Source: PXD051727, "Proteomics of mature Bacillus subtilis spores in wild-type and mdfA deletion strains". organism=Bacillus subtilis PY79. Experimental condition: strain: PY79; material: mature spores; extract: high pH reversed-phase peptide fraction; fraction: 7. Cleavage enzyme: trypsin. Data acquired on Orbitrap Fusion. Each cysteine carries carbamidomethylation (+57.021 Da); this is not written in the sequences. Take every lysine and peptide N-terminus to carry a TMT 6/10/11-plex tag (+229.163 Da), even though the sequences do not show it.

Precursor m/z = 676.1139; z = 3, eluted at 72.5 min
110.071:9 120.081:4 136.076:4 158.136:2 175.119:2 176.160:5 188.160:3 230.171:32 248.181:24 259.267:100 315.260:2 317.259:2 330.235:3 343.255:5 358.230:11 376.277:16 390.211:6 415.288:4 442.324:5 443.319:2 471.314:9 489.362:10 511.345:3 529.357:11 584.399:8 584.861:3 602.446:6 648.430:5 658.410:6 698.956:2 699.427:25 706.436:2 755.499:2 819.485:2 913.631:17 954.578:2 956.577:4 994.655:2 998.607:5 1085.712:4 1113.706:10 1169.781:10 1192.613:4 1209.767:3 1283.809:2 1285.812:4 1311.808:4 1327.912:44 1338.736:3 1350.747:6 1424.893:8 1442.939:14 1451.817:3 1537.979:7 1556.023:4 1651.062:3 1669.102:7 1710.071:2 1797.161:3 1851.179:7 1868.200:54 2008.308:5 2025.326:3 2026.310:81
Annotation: [(376.277, "y1"), (489.362, "y2"), (602.446, "y3"), (913.631, "y6"), (1327.912, "y8"), (1442.939, "y9"), (1556.023, "y10"), (1669.102, "y11"), (358.230, "b1"), (471.314, "b2"), (584.399, "b3"), (699.427, "b4"), (1113.706, "b6"), (1311.808, "b8"), (1424.893, "b9"), (1537.979, "b10"), (1651.062, "b11"), (330.235, "a1"), (443.319, "a2"), (1085.712, "a6"), (1283.809, "a8"), (230.171, "tag ion")]
Top hit: QLLDGKPTIIIK
Posterior probability: 99%
Formula: C86[13C]12H171N18[15N]3O23
Matched intensity: 38%
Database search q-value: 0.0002
Taxon: Bacillus subtilis
Precursor neutral mass: 2025.320 Da
Order taken from the database: G5-K6, P7-T8